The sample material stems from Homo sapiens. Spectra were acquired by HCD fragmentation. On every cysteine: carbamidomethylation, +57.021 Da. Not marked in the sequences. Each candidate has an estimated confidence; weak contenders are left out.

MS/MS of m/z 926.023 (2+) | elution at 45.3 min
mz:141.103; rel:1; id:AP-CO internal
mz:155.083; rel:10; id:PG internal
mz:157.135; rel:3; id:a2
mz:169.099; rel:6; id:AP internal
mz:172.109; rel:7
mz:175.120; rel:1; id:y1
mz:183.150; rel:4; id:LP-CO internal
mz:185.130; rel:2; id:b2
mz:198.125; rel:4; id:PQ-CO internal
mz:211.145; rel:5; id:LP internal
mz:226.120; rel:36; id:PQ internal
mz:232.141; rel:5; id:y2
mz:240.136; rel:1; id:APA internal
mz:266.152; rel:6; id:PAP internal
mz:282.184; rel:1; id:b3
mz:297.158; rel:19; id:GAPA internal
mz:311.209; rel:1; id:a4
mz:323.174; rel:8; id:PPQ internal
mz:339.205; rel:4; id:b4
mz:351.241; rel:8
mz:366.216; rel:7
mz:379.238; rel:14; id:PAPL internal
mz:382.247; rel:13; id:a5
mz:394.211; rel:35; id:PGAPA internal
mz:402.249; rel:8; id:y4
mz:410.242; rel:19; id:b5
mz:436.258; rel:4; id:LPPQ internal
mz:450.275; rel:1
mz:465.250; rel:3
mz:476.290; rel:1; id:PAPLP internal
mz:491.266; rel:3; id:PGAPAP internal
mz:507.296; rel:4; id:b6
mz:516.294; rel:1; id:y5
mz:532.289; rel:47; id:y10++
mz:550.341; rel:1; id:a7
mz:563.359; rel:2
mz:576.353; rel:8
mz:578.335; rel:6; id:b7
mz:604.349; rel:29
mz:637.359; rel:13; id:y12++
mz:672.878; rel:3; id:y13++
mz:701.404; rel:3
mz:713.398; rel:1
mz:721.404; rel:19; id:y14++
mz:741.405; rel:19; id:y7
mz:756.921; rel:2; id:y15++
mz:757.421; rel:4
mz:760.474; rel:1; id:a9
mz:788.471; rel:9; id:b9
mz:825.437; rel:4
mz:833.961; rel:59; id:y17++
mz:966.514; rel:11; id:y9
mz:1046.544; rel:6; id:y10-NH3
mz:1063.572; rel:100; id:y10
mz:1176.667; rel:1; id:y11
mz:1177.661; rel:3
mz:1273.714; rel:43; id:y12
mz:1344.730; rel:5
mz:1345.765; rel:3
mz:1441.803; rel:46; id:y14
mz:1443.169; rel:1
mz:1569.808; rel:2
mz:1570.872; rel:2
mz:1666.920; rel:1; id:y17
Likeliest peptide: ALPGAPAPLPPQPQNGLGR, probability 0.99
PTMs: none; Formula: C83H135N25O23; Calculated mass: 1850.0163 Da; Observed mass: 1850.031 Da; Order not fixed by the main ion series: A1-L2, P11-Q12, P13-Q14, G16-L17